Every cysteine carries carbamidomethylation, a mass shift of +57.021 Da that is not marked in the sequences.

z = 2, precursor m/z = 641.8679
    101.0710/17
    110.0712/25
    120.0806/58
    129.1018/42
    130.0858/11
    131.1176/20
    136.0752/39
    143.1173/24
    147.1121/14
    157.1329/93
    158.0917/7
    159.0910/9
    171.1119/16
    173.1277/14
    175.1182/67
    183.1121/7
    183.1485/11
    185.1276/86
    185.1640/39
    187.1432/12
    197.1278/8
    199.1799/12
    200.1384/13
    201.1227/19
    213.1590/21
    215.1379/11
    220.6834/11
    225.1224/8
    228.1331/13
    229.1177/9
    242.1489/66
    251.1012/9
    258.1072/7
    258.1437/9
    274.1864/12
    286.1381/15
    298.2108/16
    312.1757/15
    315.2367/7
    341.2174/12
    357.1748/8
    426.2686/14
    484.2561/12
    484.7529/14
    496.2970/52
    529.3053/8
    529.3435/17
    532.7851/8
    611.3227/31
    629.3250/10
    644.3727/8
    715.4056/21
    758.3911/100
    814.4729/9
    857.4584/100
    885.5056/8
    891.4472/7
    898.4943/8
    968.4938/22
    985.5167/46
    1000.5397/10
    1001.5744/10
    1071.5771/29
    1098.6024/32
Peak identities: imm Q = 101.07, imm H = 110.07, imm F = 120.08, a2 = 157.13, y1-NH3 = 158.09, y1 = 175.12, b2 = 185.13, int. QV-CO = 200.14, int. QV = 228.13, int. LQ = 242.15, b3 = 298.21, y2 = 312.18, int. LQV = 341.22, b4 = 426.27, y8-H2O++ = 484.26, y8-NH3++ = 484.75, y4 = 496.30, y5 = 611.32, y6 = 758.39, y7 = 857.46, y8-NH3 = 968.49, y8 = 985.52, y9 = 1098.60
Match: AILQVFDAIHR
Conf.: very high, 99%
Other possibilities: none close
Modifications: none | Molecular formula: C59H95N17O15 | Calculated monoisotopic mass: 1281.7194 Da | Precursor mass error: +1.5 ppm | Matched intensity: 61% | Cleavages seen: 8 of 10 | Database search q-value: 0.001 | Precursor neutral mass: 1281.721 Da

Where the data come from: Sample details: organism: Homo sapiens; material: ancient dental calculus; protein fraction: insoluble (GuHCl). Protein digestion was performed with trypsin.